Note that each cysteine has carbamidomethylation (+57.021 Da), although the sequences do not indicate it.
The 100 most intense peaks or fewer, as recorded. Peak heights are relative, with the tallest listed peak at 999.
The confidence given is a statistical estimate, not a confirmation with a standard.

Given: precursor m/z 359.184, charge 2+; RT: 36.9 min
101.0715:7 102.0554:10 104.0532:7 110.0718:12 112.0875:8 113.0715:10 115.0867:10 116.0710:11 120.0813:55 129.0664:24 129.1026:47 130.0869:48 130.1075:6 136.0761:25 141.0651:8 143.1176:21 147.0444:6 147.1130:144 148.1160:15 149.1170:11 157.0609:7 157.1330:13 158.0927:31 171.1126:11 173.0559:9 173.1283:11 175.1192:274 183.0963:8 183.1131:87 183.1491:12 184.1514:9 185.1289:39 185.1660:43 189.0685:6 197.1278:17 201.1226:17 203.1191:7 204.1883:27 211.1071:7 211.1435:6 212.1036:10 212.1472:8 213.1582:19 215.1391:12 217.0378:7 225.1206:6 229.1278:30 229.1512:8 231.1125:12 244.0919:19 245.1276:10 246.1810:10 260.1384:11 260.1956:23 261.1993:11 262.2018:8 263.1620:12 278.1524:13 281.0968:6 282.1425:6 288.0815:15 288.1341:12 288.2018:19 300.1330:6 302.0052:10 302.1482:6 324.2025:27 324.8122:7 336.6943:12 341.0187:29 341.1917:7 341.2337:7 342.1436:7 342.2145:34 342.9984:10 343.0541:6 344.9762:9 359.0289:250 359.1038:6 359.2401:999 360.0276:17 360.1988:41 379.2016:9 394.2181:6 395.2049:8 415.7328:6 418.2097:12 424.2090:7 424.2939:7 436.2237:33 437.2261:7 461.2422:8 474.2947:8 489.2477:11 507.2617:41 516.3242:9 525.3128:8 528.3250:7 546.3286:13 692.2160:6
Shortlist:
1. (-17.03)-QVAGTMK, 98%
PTMs: cyclisation to pyroglutamate on the N-terminus
Chemical formula: C30H52N8O10S
Explained intensity: 16%
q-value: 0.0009
Assigned peaks:
| m/z | ion |
|---|---|
| 147.1130 | y1 |
| 278.1524 | y2 |
| 379.2016 | y3 |
| 436.2237 | y4 |
| 507.2617 | y5 |
| 211.1071 | b2 |
| 282.1425 | b3 |
| 129.1026 | y1-H2O |
| 130.0869 | y1-NH3 |
| 418.2097 | y4-H2O |
| 489.2477 | y5-H2O |
| 245.1276 | y5-H2O(2+) |
| 183.1131 | a2 |
| 101.0715 | Imm-Q |
| 104.0532 | Imm-M |
| 130.1075 | y1-H2O M+1 |
| 148.1160 | y1 M+1 |
| 437.2261 | y4 M+1 |

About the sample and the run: The sample analysed here came from Homo sapiens. Experimental condition: run type: pooled QC; method: Q Exactive HF-X, label-free data-dependent acquisition, unfractionated. Digestion of the proteins employed trypsin. The peptide ions were fragmented by HCD.